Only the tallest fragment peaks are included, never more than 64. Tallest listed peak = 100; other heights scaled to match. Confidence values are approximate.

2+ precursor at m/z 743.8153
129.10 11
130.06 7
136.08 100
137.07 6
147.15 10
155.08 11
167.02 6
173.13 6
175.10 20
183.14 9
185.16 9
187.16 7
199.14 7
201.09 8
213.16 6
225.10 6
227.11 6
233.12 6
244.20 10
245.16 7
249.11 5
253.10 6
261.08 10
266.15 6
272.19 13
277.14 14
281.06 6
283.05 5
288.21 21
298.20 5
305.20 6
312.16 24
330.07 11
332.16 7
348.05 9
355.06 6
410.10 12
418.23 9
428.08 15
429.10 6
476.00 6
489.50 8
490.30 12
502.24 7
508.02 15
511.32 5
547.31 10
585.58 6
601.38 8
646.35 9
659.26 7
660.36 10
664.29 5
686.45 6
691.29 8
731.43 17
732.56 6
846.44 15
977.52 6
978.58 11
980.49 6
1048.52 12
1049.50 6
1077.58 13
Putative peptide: S[+79.9663]LECQDALETAAR - 99%
Modifications: phosphorylation on S1; Chemical formula: C56H96N17O26PS; Calculated mass: 1485.6171 Da; Error: -0.7 ppm; Cleavages seen: 8 of 12; Protein match: ATP-binding cassette sub-family C member 5 (Abcc5, Q9R1X5); Protein positions: 43-55; Protein's organism: Mus musculus
Fragment ions: 175.10 = y1 +R, 418.23 = y4 +TAA, 547.31 = y5 +E, 660.36 = y6 +L, 731.43 = y7 +A, 846.44 = y8 +D, 1077.58 = y10 +CQ, 281.06 = b2 +S[+79.9663]L, 410.10 = b3 +E, 183.14 = b2-H3PO4, 312.16 = b3-H3PO4, 253.10 = a2, 732.56 = y7 iso1

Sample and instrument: Organism(s): Mus musculus. The mass spectrometer used for acquisition was Orbitrap Fusion Lumos. Expect fragment mass errors of up to 0.5 m/z.